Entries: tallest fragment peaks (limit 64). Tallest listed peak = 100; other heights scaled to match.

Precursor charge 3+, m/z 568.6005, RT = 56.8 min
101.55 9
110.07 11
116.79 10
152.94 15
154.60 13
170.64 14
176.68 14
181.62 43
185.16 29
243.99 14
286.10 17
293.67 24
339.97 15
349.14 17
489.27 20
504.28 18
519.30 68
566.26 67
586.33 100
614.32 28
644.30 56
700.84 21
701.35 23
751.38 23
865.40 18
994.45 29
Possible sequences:
#1 DSTIGVHEETMESLR - 0.99
Calculated monoisotopic mass: 1702.7832 Da
Error: -2.1 ppm
Matched intensity: 40%
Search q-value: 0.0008
Precursor neutral mass: 1702.780 Da
Residues whose order the peaks leave open: D1-S2, G5-V6, E9-M11, E12-R15
Explained peaks:
immonium H: 110.07
b3-H2O: 286.10
y4: 504.28
y9²⁺: 566.26
y11²⁺: 644.30
y12²⁺: 700.84
y12²⁺ iso1: 701.35
y13²⁺: 751.38
y7: 865.40
y8: 994.45

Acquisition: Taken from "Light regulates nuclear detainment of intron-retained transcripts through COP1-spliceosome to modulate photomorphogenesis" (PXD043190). Organism: Arabidopsis thaliana. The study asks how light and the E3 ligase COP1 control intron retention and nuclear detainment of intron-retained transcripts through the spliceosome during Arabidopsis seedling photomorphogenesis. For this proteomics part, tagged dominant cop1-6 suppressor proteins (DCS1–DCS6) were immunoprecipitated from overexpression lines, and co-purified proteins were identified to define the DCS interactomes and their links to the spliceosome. Sample conditions: genotype: DCS2 overexpression (YFP tag); treatment: immunoprecipitation bait DCS2 (YFP tag). enzyme=trypsin. Note that the data were acquired on Orbitrap Fusion with HCD fragmentation.